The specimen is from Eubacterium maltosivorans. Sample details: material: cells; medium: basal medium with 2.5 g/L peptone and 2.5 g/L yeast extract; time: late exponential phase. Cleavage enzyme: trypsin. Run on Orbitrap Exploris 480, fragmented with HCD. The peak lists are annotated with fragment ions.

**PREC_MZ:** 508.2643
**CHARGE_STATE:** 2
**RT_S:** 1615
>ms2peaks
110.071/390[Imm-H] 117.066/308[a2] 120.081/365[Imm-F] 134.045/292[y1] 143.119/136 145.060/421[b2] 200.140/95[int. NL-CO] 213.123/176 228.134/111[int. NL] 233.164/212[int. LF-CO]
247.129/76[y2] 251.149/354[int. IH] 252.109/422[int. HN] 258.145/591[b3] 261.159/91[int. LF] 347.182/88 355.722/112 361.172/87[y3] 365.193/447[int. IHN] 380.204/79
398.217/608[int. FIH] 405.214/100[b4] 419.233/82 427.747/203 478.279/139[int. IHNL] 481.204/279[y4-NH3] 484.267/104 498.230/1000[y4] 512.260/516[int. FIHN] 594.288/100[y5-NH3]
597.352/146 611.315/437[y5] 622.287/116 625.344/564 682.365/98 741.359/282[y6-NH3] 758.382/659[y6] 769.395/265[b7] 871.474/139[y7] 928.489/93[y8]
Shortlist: {"SGLFIHNLD": "99%"}
PTMs: none
Chemical formula: C46H70N12O14
Bonds covered: 8 of 8
Source protein: DUF1015 domain-containing protein (CPZ25_016595, A0A4P9CDU8)
Species: Eubacterium maltosivorans
Measured neutral mass: 1014.514 Da